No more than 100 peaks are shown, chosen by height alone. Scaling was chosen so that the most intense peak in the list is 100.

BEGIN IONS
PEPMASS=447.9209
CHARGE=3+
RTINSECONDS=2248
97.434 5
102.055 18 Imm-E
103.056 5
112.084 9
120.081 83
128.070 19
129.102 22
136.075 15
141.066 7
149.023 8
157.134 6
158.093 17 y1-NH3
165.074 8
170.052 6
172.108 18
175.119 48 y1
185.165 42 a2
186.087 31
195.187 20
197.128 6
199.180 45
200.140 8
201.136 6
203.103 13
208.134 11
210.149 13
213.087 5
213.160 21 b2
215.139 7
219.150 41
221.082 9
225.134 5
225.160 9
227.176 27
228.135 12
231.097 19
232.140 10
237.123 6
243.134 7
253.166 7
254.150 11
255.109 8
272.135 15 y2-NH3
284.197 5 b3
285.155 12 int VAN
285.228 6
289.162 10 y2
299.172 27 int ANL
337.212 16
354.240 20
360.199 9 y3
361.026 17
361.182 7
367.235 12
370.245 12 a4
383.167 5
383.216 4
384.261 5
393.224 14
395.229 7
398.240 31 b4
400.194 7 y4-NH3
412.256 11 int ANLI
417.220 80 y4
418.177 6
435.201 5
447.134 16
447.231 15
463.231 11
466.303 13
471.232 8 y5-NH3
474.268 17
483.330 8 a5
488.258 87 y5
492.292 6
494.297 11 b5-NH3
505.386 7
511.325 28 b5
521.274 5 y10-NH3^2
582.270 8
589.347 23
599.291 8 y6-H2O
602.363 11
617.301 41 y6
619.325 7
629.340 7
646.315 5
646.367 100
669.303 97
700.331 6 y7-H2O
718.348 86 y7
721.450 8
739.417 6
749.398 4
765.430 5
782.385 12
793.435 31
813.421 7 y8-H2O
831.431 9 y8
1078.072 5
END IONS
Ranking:
* LVANLITEAGANR 0.99
Elemental formula: C57H100N18O19; Mass error: -0.3 ppm; Explained intensity: 38%; Bonds covered: 11 of 12; Source protein: ribose-phosphate diphosphokinase (LOC112285049, A0A7I4E992); Measured neutral mass: 1340.741 Da; Order not shown by the fragments: L1-V2
Apparently also in the isolation window: LISFMER, 2+, precursor 448.24. Ions: 227.176 b2, 435.201 y3, 582.270 y4, 669.303 y5, 782.385 y6

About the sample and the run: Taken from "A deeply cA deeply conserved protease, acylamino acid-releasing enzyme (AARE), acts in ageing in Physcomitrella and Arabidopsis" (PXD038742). Digested with trypsin. Instrument of acquisition: Q Exactive.